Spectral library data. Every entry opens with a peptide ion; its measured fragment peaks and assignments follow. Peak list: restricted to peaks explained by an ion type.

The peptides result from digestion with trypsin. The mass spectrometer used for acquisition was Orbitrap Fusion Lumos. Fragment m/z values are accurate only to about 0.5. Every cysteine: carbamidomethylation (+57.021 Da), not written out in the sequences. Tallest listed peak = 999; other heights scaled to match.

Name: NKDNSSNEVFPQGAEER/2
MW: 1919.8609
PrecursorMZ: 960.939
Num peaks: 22
175.05 999 y(1)
226.17 179 b(2)-NH3
243.14 94 b(2)
286.22 98 y(2)-H2O
287.14 210 y(2)-NH3
304.15 915 y(2)
341.13 113 b(3)-NH3
358.34 129 b(3)
416.16 116 y(3)-NH3
433.09 113 y(3)
458.17 111 y(8)-H2O²⁺
542.07 98 b(5)-NH3
561.19 233 y(5)
572.35 77 y(10)-H2O²⁺
629.25 69 b(6)-NH3
646.22 99 b(6)
689.28 81 y(6)
769.30 129 y(7)-NH3
770.26 83 y(7)-NH3 isotope
786.40 770 y(7)
787.35 429 y(7) isotope
933.45 207 y(8)
Match probability: 99%